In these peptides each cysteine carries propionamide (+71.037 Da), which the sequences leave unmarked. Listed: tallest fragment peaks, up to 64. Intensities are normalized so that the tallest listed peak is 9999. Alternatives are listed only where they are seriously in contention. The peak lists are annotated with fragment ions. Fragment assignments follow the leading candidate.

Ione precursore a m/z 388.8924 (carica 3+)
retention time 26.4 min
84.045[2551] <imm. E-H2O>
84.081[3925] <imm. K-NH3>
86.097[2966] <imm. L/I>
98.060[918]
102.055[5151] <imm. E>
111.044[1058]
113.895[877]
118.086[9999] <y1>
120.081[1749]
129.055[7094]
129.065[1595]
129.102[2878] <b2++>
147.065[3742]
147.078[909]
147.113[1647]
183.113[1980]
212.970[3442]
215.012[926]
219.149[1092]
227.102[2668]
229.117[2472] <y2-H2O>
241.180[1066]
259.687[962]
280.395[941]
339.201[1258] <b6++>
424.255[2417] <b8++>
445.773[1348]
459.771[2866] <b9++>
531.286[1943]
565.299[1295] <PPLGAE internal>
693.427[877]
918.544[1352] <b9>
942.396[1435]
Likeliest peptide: KKPEPPLGAEV
Assignment confidence: firm
Mods: none | Theoretical neutral mass: 1163.6550 Da | Mass error: +0.3 ppm | Backbone bonds with an ion: 5 of 10 | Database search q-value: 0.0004 | Protein's organism: Bos taurus | Neutral mass: 1163.655 Da | Residues the ladder does not order: P3-P6, L7-G8

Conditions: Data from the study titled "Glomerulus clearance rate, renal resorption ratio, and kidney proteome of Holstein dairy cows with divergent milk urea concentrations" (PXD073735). Source species: Bos taurus. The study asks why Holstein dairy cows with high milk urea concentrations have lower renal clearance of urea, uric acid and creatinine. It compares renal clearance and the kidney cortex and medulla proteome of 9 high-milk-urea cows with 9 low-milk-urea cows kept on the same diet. Sample details: strain: German Holstein; material: kidney cortex and medulla; medium: total mixed ration, 15% crude protein. Digestion was done with trypsin. The instrument in this experiment was Q Exactive HF.